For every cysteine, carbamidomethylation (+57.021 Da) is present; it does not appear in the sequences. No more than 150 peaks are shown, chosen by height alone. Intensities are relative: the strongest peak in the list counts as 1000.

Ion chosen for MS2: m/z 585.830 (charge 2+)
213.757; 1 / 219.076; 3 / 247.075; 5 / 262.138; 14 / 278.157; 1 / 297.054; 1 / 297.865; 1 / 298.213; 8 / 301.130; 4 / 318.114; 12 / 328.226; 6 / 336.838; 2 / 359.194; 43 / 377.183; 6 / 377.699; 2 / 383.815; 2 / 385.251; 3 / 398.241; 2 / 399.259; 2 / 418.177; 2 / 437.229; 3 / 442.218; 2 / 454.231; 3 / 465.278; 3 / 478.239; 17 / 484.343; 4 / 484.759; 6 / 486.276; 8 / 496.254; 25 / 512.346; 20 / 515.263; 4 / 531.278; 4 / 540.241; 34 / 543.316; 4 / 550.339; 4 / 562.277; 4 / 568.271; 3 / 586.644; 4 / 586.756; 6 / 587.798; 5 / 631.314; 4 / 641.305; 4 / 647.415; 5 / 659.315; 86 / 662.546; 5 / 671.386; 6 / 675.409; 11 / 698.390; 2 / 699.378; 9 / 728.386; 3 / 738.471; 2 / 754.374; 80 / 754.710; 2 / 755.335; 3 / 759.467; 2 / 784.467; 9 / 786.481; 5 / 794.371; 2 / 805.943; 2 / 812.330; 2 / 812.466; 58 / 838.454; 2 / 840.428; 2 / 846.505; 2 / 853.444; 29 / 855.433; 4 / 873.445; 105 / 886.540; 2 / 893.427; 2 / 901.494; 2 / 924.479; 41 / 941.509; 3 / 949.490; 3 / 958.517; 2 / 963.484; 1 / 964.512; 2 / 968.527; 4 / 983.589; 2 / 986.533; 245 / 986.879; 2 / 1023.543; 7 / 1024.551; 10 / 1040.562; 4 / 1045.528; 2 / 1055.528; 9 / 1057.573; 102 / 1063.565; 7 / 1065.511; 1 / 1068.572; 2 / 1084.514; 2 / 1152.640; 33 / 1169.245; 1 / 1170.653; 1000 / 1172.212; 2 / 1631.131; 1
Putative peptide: LALK[+86.0368]YHPDK, 0.90
Modifications: hydroxyisobutyrylation on K4
Molecular formula: C55H87N13O15
Matched intensity: 80%
Annotated peaks: prec at 1170.65, y7 at 986.53, y6 at 873.45, y8 at 1057.57, y5 at 659.32, b6 at 812.47, y3 at 359.19, y4 at 496.25, b4 at 512.35, y4-H2O at 478.24, y2 at 262.14, b5 at 675.41, b8 at 1024.55, b3 at 298.21, y7-H2O++ at 484.76, a5 at 647.42, y7-H2O at 968.53, int K[+86.0368]YH at 515.26, y6-H2O at 855.43, y5-H2O at 641.31, y6++ at 437.23, int ALK[+86.0368] at 399.26

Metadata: Sample from Mus musculus. Experimental condition: material: kidney. Digestion: trypsin. MS instrument: timsTOF Pro. Fragment peaks have been charge-reduced to 1+ wherever their charge could be determined.